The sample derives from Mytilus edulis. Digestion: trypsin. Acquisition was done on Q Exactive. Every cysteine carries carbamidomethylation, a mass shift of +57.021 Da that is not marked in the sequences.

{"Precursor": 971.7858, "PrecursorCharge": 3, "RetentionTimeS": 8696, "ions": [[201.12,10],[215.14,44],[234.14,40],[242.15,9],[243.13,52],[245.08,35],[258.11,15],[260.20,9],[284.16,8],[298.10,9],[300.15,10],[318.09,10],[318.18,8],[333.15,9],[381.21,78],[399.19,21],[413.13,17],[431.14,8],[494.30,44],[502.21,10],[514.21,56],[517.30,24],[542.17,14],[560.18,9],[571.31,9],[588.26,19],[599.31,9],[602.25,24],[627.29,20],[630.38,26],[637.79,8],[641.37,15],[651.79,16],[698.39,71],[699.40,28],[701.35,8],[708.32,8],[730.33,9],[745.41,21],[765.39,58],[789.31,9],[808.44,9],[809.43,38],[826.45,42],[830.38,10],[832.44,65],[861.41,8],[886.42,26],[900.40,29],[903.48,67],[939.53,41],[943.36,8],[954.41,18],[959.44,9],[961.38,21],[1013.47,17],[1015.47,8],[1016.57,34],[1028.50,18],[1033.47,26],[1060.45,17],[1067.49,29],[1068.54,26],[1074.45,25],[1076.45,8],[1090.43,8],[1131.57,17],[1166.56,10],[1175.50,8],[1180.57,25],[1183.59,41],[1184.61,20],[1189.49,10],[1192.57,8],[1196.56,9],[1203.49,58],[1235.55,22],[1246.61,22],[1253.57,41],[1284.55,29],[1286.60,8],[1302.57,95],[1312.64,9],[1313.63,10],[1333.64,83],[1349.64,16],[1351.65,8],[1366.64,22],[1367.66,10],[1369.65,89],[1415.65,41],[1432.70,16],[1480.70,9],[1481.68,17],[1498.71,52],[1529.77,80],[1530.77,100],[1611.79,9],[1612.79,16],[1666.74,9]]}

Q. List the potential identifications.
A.
1. IEGDGTKEEDEVIEGEDEIQGFIFSK | 99%

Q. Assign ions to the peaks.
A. 1302.57 (b12), 1369.65 (y12), 381.21 (y3), 698.39 (y6), 1203.49 (b11), 243.13 (b2), 1498.71 (y13), 494.30 (y4), 215.14 (a2), 826.45 (y7), 939.53 (y8), 1415.65 (b13), 1183.59 (y10), 234.14 (y2), 809.43 (y7-NH3), 245.08 (internal ED), 1284.55 (b12-H2O), 1033.47 (y18-H2O 2+), 1074.45 (b10), 602.25 (b11 2+), 1481.68 (y13-NH3), 1612.79 (y14 iso1), 651.79 (b12 2+), 641.37 (y5), 300.15 (b3), 502.21 (internal KEED), 830.38 (b8), 1166.56 (y10-NH3), 1313.63 (y11 iso1), 1480.70 (y13-H2O), 1312.64 (y11), 1611.79 (y14), 959.44 (b9), 808.44 (y7-H2O), 242.15 (internal IQ), 333.15 (internal QGF), 431.14 (internal EGED), 318.18 (internal GFI), 708.32 (b13 2+), 1175.50 (a11), 1351.65 (y12-H2O), 701.35 (b7)